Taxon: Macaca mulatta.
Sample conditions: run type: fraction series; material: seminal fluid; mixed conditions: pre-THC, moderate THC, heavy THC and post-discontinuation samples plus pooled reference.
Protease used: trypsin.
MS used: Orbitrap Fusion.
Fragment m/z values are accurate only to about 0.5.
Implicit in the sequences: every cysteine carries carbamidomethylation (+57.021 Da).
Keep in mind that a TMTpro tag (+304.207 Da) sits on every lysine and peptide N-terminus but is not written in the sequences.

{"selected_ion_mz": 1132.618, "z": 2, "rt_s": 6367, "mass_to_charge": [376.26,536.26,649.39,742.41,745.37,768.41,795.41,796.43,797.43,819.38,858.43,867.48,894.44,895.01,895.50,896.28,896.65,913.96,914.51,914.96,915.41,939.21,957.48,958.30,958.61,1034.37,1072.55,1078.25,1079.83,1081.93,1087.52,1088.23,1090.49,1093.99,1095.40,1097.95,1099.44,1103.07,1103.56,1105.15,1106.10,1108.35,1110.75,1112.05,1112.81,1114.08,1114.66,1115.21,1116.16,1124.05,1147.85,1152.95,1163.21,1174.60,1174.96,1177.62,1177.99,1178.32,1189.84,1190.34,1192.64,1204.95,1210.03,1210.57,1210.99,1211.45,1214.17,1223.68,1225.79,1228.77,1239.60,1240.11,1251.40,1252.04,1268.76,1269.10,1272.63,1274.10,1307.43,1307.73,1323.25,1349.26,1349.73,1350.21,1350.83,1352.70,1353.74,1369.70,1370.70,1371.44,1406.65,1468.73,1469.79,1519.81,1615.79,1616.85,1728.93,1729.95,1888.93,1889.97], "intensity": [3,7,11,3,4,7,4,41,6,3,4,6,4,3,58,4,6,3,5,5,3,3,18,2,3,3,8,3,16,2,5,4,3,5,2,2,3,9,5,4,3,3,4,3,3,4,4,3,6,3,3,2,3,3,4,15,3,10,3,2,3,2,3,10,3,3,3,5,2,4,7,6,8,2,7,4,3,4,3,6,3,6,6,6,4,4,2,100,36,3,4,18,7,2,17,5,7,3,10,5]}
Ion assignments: {"y_6": 745.37, "y_7 +L": 858.43, "y_8 +V": 957.48, "y_9 +D": 1072.55, "y_11 +SI": 1272.63, "y_12 +P": 1369.70, "y_13 +V": 1468.73, "y_14 +F": 1615.79, "y_15 +L": 1728.93, "y_16 +C": 1888.93, "b_1 +A": 376.26, "b_2 +C": 536.26, "b_3 +L": 649.39, "b_4 +F": 796.43, "b_5 +V": 895.50, "b_8 +PSI": 1192.64, "b_9 +D": 1307.73, "b_10 +V": 1406.65, "b_11 +L": 1519.81, "y_12-NH3": 1352.70, "b_8-H2O": 1174.60, "a_4": 768.41, "a_5": 867.48, "b_4+i": 797.43, "y_8+i": 958.30, "y_12-NH3+i": 1353.74, "y_12+i": 1370.70, "y_13+i": 1469.79, "y_15+i": 1729.95, "y_16+i": 1889.97}
Top hit: ACLFVPSIDVLNQNTLR (0.99)
Calculated mass: 2263.2319 Da | Intensity explained: 57% | Cleavages seen: 10 of 16 | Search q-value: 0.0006 | Precursor neutral mass: 2263.221 Da | Residues whose order the peaks leave open: S7-I8, N12-R17